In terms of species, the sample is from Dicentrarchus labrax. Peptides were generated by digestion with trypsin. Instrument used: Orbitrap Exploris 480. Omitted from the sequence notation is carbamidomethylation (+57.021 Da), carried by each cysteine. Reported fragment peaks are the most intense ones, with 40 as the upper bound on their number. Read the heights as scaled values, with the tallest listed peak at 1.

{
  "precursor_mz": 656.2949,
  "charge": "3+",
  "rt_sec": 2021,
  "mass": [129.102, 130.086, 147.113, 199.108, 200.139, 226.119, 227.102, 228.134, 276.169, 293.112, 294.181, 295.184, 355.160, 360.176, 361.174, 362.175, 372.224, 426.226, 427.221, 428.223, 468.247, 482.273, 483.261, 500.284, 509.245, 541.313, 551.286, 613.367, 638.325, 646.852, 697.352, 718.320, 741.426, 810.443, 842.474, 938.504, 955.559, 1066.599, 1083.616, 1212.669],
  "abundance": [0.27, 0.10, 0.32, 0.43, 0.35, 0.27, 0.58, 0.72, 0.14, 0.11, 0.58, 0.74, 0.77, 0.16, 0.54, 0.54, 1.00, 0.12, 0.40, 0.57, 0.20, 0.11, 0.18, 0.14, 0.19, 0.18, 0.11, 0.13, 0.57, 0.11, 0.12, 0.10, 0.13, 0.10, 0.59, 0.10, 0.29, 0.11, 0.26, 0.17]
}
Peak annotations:
129.102 y1-H2O
130.086 y1-NH3
147.113 y1
468.247 b5-CH4SO
718.320 y12++
Sequence: VDGLM[Oxidation]TEIDDRDDNNTK (confidence 60%)
Observed mass: 1965.863 Da